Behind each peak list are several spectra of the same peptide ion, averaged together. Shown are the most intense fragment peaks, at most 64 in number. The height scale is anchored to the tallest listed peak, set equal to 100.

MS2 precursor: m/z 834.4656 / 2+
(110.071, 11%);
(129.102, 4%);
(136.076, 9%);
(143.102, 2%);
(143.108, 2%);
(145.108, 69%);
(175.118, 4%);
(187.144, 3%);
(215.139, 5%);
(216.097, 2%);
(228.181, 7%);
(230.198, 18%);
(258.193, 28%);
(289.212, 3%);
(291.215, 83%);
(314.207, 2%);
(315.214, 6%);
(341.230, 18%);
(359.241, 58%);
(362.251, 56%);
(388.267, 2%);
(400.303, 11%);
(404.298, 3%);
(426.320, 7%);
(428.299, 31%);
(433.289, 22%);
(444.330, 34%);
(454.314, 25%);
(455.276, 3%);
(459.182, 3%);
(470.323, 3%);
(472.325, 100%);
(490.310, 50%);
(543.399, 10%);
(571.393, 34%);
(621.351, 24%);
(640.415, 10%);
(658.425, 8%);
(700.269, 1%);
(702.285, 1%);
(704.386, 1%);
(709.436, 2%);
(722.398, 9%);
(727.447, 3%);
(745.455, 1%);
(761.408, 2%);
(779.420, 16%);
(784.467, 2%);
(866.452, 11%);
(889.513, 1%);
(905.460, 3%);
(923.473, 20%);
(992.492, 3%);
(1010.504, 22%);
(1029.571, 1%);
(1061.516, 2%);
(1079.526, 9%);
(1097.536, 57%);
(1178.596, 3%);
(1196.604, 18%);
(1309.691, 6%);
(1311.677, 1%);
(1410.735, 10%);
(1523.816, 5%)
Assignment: [iTRAQ4plex]-ITLVSSGSGTMGAAK[iTRAQ4plex] (firm, 99%)
Modifications: an iTRAQ 4-plex tag on the N-terminus and an iTRAQ 4-plex tag on K15; Share of listed intensity explained: 87%
Peak assignments: 472.325: b3; 291.215: y1; 145.108: cleaved tag; 359.241: b2; 1097.536: y11; 362.251: y2; 490.310: y4; 444.330: a3; 571.393: b4; 258.193: b1; 454.314: b3-18; 621.351: y5; 433.289: y3; 1010.504: y10; 923.473: y9; 1196.604: y12; 341.230: b2-18; 230.198: a1; 779.420: y7; 866.452: y8; 1410.735: y14; 640.415: b5-18; 543.399: a4; 722.398: y6; 1079.526: y11-18; 658.425: b5; 1309.691: y13; 215.139: TL internal; 187.144: TL-28 internal; 992.492: y10-18; 727.447: b6-18; 905.460: y9-18; 761.408: y7-18; 784.467: b7-18; 314.207: TLV internal; 889.513: b8; 1029.571: b10-18; 745.455: b6; 704.386: y6-18

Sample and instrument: Organism: Plasmodium falciparum. Precursor fragmentation: HCD.